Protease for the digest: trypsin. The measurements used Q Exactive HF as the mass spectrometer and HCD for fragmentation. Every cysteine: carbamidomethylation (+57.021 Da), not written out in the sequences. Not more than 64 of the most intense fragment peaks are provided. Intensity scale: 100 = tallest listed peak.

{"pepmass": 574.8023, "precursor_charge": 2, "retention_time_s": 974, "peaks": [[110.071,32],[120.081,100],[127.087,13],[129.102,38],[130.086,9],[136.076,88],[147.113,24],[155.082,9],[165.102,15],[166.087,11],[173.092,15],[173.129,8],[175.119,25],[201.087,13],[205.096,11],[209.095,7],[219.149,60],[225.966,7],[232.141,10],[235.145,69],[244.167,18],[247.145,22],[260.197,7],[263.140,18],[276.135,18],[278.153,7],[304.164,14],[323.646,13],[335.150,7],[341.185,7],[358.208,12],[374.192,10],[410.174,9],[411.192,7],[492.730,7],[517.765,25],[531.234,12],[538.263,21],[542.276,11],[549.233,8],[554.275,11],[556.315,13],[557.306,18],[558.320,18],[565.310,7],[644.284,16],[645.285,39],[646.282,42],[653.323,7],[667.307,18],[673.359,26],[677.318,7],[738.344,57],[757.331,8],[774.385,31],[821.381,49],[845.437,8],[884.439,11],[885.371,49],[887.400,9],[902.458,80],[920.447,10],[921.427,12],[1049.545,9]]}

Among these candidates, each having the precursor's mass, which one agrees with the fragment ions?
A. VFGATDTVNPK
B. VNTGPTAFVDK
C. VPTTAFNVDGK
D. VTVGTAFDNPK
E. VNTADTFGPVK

VFGATDTVNPK (A).

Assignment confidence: confident, 99%
What each peak is:
* 120.081 = immonium F
* 902.458 = y_9
* 219.149 = a_2
* 129.102 = y_1-18
* 774.385 = y_7
* 673.359 = y_6
* 147.113 = y_1
* 247.145 = b_2
* 558.320 = y_5
* 244.167 = y_2
* 276.135 = internal FGA
* 304.164 = b_3
* 358.208 = y_3
* 884.439 = y_9-18
* 1049.545 = y_10
* 130.086 = y_1-17
* 845.437 = y_8
* 341.185 = y_3-17